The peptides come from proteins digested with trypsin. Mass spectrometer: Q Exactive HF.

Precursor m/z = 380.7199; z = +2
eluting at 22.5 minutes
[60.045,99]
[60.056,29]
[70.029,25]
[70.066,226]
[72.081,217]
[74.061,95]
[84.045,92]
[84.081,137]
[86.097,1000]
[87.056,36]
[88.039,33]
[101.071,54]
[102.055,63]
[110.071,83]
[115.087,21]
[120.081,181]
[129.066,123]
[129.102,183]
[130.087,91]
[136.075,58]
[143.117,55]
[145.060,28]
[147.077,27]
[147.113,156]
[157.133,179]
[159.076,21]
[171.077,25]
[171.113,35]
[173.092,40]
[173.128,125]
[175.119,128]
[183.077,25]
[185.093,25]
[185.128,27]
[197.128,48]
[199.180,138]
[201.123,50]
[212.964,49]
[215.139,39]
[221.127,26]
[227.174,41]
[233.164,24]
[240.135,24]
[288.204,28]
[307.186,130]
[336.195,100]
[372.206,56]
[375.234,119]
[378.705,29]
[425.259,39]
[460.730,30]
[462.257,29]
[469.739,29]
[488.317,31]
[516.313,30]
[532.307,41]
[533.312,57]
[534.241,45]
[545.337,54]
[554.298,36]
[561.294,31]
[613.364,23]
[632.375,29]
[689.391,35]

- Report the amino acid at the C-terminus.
  Arginine (R)

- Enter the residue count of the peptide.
  8 residues long.

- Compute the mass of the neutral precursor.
  Taking the proton mass 1.00728 off the m/z and then multiplying by 2 gives 759.425 Da.

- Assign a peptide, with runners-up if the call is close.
    AGSGLSIR 99%

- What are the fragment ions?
  60.05 (immonium S), 86.10 (immonium L/I), 101.07 (a2), 129.07 (b2), 175.12 (y1), 288.20 (y2), 336.20 (y7-H2O 2+), 372.21 (precursor-NH3 2+), 375.23 (y3), 488.32 (y4), 545.34 (y5), 632.38 (y6), 689.39 (y7)

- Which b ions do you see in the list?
  b2.

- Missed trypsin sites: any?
  None present.

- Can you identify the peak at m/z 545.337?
  You are looking at y5 at m/z 545.337, which corresponds to the last 5 residues (GLSIR), charge 1+.

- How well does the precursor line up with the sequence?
  Computed m/z 380.7192, giving +1.8 ppm error.